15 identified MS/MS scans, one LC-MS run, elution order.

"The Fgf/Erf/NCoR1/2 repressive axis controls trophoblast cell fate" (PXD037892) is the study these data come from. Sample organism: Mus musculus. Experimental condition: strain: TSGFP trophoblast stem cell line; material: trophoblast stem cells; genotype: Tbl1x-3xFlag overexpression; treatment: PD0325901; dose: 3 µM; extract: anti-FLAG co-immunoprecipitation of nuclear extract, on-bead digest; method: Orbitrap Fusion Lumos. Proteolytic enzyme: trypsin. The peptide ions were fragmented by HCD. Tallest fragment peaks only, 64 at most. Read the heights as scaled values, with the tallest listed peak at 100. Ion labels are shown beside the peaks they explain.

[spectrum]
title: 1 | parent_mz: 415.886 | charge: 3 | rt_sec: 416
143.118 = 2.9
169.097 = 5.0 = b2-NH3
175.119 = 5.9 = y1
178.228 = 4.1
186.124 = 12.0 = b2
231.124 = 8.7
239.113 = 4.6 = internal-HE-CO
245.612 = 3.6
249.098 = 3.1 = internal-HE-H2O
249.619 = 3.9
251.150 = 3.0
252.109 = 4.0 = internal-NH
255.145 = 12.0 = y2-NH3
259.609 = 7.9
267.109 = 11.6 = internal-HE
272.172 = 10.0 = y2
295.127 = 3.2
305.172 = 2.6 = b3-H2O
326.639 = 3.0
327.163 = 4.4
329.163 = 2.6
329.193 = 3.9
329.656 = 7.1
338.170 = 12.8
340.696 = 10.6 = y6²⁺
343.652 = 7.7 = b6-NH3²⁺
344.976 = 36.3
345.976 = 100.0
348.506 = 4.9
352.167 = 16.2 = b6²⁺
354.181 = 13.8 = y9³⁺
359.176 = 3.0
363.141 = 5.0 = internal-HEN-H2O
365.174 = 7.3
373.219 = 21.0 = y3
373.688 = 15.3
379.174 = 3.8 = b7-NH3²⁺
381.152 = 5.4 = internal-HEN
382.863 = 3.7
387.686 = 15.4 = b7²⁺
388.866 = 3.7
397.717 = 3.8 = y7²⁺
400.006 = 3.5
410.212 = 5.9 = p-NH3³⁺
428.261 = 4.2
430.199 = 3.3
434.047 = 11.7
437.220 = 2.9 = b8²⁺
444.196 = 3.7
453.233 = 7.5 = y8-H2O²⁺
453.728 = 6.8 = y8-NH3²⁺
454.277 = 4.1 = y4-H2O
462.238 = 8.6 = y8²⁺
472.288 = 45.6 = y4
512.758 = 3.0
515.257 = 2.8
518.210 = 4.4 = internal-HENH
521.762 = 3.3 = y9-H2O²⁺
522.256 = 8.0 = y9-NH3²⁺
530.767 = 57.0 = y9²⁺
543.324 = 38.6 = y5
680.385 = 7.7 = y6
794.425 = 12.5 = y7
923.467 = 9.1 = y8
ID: GKHENHAVTPR
Probability: 0.99
Other contenders: none

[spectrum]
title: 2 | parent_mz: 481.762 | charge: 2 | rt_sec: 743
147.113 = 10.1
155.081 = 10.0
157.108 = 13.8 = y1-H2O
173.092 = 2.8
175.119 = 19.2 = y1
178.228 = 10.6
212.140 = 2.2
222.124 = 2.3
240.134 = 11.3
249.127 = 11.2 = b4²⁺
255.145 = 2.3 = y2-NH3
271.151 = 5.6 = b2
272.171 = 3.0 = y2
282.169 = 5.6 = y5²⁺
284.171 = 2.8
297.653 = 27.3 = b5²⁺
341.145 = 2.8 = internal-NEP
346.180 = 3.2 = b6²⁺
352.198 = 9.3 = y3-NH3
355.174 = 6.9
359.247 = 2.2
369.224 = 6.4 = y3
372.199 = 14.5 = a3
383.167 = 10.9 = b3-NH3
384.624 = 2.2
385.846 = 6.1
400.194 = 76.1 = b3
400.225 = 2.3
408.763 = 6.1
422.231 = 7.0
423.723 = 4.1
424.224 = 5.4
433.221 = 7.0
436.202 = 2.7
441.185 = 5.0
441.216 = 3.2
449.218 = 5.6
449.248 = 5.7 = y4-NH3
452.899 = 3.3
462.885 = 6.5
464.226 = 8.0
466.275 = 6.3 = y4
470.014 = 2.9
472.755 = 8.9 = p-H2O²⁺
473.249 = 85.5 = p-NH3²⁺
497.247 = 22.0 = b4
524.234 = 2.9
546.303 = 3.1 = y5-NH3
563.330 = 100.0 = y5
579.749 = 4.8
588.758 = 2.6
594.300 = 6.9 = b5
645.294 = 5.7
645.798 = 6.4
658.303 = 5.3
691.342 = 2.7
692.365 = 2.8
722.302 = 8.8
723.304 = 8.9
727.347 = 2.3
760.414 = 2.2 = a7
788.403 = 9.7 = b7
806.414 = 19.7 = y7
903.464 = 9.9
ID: RNEPPPPR
Probability: 0.99
Other contenders: none

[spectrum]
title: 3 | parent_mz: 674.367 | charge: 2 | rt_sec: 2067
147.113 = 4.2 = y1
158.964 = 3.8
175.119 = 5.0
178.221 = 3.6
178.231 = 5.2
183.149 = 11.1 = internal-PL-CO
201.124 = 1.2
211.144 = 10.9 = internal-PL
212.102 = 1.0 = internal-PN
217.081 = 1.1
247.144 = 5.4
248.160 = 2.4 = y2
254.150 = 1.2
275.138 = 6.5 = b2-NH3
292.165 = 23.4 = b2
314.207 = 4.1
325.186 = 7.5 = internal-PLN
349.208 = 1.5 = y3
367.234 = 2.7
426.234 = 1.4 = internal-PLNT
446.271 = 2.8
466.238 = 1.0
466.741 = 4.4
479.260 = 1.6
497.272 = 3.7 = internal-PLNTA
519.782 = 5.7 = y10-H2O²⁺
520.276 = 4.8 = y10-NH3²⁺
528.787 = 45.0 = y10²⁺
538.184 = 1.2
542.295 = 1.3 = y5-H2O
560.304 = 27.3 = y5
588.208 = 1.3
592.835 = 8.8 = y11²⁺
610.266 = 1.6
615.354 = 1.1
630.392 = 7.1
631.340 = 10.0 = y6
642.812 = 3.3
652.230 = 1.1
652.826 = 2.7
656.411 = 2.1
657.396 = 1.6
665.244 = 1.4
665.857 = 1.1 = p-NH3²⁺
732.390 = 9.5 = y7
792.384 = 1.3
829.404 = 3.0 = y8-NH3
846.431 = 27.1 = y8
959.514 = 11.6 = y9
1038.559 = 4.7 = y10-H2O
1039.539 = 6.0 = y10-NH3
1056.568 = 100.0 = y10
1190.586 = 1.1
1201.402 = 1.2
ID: YKPLNTAPNTTK
Probability: 0.99
Other contenders: none

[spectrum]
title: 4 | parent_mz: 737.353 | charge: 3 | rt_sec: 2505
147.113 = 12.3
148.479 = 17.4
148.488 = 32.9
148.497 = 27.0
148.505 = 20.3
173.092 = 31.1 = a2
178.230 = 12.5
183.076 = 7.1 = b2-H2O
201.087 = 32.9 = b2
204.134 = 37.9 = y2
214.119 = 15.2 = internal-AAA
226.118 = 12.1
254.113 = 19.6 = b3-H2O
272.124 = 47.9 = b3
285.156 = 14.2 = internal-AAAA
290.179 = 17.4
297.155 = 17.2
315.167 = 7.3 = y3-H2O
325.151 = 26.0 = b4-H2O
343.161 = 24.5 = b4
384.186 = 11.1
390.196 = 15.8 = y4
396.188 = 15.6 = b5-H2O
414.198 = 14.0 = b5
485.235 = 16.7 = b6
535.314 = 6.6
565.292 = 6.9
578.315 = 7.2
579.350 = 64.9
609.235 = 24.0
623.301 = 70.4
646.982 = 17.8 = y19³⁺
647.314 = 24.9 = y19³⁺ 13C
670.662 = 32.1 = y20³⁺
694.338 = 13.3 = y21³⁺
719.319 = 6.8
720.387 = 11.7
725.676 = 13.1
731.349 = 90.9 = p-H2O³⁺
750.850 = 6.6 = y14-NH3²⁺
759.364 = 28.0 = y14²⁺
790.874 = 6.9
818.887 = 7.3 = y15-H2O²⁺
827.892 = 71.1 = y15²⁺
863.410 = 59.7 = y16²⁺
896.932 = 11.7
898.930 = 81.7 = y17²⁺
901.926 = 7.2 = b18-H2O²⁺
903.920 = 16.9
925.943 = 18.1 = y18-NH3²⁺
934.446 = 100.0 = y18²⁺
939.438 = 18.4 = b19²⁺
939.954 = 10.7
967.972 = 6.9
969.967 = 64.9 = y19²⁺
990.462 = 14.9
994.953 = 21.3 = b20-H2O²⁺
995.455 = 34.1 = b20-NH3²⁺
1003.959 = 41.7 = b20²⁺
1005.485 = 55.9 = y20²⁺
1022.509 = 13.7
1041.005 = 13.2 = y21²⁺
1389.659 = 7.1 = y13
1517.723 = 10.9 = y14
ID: EAAAAAAHQQALREESGEGEKG
Probability: 0.99
Other contenders: none

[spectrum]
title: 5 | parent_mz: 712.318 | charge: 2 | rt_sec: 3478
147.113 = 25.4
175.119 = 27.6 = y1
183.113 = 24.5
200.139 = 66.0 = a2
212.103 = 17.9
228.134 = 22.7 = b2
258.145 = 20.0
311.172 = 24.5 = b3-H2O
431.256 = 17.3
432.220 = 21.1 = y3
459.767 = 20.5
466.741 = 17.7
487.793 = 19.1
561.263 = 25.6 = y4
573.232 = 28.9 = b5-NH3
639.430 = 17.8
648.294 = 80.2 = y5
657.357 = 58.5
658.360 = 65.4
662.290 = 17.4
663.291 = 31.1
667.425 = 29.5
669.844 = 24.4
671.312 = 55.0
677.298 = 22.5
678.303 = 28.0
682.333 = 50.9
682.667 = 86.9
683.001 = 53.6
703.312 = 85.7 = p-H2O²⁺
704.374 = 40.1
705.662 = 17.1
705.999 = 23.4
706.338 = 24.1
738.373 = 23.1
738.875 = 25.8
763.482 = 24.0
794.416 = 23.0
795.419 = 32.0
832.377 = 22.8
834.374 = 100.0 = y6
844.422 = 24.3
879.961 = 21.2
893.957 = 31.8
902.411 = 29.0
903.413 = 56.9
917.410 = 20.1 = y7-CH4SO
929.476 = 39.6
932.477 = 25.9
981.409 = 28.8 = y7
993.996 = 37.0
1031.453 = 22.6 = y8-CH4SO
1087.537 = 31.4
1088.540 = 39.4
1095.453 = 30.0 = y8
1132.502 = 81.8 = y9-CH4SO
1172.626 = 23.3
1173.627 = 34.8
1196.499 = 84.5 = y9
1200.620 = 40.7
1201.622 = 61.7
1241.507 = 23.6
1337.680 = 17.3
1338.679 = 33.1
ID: QVTNM[Oxidation]WSEQER
Probability: 0.99
Other contenders: none

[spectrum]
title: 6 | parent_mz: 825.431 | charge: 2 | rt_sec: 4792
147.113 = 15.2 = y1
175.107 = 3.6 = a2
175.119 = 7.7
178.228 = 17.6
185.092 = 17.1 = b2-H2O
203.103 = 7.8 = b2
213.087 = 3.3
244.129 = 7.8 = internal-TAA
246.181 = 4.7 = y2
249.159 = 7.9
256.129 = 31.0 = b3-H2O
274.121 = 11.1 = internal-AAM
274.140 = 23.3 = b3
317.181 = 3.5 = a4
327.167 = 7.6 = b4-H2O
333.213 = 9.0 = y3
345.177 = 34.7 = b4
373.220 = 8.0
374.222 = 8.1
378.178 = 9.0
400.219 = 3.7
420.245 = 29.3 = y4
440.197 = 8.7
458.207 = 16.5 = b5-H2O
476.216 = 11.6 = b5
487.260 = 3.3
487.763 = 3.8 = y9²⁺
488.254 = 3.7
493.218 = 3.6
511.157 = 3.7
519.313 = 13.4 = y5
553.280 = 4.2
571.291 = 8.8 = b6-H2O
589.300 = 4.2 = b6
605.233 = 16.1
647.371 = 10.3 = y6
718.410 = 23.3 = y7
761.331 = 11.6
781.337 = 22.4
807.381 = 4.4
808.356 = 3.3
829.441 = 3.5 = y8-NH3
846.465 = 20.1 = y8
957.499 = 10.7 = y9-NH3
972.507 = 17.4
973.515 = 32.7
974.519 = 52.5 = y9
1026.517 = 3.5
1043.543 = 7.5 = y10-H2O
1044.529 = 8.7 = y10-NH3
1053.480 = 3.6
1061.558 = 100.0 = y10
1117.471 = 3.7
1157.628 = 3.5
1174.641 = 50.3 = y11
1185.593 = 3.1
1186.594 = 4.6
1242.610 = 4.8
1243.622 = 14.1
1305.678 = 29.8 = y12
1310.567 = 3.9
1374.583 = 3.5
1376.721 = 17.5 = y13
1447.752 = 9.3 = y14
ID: TTAAMLSQQAQVSSVK
Probability: 0.99
Other contenders: none

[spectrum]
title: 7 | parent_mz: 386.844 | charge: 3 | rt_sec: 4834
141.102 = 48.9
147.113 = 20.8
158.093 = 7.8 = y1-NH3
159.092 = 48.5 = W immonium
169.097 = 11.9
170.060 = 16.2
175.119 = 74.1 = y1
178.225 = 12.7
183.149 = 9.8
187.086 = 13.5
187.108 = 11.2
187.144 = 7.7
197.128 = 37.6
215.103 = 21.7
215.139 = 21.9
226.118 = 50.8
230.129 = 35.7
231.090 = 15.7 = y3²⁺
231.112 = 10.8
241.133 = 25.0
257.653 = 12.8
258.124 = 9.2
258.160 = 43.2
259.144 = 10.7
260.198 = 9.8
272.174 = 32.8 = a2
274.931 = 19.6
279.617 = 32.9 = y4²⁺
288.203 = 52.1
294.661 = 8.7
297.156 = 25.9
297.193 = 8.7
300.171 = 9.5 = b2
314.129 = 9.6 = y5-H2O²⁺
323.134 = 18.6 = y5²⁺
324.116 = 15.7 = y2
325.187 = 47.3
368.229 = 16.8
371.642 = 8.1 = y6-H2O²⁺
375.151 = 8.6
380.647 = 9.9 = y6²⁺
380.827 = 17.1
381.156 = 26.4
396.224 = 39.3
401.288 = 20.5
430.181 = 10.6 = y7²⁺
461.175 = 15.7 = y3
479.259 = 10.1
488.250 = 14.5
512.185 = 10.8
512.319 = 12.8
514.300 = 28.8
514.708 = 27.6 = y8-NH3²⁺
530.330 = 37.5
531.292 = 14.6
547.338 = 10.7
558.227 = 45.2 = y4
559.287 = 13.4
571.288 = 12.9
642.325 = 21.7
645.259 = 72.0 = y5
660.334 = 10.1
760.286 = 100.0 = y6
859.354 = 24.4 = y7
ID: IWVDSPHC[Methylthio]R
Probability: 0.99
Other contenders: none

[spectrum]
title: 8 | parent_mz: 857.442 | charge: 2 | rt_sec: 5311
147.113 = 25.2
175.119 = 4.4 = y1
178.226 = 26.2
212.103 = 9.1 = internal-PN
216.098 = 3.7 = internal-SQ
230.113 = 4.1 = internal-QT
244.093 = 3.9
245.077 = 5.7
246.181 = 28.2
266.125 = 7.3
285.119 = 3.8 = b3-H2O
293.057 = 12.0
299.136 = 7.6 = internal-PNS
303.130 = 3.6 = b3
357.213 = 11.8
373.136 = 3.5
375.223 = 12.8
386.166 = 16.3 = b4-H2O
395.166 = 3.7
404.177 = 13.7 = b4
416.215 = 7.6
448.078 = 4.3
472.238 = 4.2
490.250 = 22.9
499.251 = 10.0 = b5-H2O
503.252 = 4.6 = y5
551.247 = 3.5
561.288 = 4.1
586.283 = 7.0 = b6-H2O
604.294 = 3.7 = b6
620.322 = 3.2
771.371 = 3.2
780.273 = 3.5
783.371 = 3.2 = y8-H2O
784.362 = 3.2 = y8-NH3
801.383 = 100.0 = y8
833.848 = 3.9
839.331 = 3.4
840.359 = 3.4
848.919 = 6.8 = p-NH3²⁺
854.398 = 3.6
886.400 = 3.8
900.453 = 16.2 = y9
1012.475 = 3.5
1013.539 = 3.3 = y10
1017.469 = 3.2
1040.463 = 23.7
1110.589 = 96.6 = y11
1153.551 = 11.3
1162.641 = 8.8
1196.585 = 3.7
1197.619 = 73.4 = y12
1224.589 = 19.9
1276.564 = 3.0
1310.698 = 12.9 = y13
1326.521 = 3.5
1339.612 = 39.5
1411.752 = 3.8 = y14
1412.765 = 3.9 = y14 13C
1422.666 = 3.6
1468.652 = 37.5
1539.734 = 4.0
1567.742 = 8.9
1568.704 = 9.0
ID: SSQTLSPLVPNSGPSSR
Probability: 0.99
Other contenders: none

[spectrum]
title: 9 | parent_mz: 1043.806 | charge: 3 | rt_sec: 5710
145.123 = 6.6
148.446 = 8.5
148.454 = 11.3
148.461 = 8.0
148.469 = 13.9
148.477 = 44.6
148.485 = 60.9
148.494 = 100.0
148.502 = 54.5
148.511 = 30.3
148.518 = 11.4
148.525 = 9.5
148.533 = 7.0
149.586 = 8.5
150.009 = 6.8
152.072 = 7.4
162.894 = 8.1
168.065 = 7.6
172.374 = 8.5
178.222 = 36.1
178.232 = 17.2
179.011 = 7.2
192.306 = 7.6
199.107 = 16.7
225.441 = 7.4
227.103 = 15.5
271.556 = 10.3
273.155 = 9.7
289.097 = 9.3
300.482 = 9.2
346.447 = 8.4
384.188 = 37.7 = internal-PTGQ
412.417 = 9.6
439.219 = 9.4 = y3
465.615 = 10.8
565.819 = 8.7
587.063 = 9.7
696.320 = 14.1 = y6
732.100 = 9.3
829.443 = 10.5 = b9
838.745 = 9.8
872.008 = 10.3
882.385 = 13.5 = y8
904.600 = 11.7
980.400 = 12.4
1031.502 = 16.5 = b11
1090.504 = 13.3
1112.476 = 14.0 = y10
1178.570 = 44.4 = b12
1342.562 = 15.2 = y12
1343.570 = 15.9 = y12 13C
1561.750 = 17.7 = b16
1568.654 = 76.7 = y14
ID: TGSSTKPAVSDFPTGQPETETEADADAYEK
Probability: 0.90
Other contenders: none

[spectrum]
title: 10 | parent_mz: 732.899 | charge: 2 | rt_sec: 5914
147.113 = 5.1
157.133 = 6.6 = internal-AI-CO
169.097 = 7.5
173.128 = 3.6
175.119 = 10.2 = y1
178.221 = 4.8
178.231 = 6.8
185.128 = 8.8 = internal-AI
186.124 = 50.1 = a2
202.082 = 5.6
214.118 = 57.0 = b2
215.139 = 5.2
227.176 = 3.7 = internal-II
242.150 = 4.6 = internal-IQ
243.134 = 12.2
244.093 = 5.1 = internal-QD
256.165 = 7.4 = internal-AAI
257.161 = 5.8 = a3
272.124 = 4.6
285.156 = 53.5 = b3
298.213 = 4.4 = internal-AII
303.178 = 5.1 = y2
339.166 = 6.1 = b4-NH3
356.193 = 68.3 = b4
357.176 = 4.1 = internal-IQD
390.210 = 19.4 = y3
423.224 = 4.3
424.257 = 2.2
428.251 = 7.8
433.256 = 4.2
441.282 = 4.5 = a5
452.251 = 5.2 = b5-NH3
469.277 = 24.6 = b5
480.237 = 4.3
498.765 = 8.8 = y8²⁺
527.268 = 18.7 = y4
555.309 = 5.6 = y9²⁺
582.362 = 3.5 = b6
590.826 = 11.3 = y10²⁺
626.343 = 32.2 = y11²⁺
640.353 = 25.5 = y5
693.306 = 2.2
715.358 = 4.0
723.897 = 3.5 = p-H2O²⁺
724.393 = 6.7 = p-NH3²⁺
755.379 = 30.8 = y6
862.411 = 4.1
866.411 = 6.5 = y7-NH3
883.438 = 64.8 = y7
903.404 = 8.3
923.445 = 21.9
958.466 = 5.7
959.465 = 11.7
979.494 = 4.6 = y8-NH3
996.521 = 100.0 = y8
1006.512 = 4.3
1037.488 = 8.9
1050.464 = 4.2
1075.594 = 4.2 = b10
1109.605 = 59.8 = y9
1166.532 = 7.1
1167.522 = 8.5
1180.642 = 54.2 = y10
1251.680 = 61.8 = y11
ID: NVAAIIQDIHSQR
Probability: 0.99
Other contenders: none

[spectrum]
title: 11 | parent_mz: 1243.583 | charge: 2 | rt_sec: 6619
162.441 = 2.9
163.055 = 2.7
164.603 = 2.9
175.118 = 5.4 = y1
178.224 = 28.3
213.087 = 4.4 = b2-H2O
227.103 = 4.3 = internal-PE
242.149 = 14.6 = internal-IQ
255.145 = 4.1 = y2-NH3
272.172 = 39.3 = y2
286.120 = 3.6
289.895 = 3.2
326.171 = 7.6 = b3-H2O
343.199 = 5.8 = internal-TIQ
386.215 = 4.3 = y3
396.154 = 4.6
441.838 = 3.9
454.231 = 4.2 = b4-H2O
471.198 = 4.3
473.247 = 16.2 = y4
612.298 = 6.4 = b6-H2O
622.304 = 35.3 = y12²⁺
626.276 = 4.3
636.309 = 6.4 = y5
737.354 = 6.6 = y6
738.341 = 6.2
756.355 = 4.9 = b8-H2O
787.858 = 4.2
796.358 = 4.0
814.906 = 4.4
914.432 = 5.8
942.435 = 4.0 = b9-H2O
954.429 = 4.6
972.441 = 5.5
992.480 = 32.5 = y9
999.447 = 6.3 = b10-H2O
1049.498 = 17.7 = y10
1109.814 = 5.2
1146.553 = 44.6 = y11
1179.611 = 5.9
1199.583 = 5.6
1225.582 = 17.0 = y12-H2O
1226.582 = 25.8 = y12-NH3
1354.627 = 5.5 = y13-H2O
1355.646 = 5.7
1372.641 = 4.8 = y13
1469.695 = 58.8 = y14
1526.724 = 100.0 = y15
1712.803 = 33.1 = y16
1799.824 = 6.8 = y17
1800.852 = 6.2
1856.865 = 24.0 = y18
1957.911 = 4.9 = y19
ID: ETIQGTGSWGPEPPGPGTTYSNPR
Probability: 0.99
Other contenders: none

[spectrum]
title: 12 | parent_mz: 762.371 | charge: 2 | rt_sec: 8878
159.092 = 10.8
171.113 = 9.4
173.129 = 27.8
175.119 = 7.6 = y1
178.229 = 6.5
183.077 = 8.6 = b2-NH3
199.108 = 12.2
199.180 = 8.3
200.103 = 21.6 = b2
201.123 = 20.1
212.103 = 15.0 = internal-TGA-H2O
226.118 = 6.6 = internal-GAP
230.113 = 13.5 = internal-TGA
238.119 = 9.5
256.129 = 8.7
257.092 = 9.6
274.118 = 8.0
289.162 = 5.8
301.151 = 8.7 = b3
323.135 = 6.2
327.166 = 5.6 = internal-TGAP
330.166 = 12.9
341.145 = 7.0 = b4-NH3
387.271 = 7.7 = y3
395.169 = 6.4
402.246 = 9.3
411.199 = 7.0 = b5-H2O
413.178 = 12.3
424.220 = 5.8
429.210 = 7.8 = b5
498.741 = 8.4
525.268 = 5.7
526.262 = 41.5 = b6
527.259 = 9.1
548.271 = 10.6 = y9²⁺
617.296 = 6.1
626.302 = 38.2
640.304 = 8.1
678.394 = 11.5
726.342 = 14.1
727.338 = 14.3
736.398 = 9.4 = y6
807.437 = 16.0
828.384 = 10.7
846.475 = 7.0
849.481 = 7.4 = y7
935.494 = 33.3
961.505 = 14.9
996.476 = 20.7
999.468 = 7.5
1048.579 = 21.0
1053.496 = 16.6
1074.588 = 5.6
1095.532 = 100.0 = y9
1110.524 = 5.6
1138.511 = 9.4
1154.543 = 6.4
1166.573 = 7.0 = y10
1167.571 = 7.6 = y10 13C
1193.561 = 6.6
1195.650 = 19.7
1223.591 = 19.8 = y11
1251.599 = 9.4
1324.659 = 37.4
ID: AQTGAPC[Methylthio]LSFDIVR
Probability: 0.99
Other contenders: none

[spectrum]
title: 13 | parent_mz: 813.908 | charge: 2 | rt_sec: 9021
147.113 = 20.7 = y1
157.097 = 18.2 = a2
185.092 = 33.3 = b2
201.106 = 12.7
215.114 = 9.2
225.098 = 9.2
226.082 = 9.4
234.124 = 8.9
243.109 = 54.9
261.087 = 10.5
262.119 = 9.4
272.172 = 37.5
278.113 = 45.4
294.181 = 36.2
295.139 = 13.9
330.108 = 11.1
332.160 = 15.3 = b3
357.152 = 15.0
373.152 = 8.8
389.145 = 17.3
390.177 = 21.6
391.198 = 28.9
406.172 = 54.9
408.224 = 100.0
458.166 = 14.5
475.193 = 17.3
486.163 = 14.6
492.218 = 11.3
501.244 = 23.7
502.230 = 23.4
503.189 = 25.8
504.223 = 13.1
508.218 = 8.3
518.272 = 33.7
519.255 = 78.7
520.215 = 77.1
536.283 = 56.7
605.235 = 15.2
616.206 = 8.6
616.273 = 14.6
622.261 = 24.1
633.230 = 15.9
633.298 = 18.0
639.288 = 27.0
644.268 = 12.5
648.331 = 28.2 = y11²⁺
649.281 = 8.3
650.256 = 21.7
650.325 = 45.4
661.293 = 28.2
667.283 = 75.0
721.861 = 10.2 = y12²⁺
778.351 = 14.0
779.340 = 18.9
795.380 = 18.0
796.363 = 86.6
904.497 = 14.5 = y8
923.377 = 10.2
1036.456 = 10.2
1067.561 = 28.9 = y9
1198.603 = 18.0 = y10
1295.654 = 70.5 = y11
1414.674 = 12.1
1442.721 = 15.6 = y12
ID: SPFPMYSDTVELIK
Probability: 0.90
Other contenders: none

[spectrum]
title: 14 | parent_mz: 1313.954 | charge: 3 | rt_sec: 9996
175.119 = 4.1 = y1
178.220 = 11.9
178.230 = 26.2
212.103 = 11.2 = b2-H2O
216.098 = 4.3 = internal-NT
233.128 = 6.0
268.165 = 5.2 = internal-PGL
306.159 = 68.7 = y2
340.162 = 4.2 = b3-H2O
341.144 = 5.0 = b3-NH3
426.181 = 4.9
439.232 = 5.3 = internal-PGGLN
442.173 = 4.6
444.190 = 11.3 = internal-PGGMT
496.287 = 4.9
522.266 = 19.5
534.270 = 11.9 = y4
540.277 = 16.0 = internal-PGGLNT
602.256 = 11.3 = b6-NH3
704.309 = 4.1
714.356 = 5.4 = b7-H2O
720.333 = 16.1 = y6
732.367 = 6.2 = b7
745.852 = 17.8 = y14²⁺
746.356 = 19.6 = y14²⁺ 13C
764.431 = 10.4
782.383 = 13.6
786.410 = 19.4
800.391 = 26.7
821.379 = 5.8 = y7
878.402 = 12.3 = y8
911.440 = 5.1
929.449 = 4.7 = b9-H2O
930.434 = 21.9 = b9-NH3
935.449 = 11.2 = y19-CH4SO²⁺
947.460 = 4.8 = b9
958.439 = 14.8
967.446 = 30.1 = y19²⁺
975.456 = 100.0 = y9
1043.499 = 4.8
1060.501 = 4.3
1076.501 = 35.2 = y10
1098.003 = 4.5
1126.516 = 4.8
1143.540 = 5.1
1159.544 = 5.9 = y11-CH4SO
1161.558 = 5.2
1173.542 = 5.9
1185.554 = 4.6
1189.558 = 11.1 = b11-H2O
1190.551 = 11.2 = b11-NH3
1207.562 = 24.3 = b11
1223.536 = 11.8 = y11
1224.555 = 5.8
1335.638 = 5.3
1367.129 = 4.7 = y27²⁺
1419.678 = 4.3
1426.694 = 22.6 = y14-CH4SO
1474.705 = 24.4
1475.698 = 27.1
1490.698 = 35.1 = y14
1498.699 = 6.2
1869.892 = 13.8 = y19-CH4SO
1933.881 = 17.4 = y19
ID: QTQFGGLNTPYPGGLNTPYPGGMTPGLM[Oxidation]TPGTGELDMR
Probability: 0.90
Other contenders: none

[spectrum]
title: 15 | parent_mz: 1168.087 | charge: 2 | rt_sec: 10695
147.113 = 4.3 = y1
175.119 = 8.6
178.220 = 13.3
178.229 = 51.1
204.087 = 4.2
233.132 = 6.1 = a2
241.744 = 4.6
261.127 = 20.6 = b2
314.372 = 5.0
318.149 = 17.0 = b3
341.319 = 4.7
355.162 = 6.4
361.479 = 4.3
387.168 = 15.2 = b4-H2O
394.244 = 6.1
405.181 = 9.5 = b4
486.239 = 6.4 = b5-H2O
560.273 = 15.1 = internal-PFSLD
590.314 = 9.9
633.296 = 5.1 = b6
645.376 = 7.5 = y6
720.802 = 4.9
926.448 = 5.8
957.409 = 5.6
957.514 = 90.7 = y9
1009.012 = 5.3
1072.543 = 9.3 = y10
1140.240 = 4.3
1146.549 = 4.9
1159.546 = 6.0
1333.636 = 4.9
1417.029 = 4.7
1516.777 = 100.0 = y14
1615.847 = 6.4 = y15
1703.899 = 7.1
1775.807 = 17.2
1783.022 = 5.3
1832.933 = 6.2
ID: M[Oxidation]LGSVESVPFSLDPNTAAGWLK
Probability: 0.90
Other contenders: none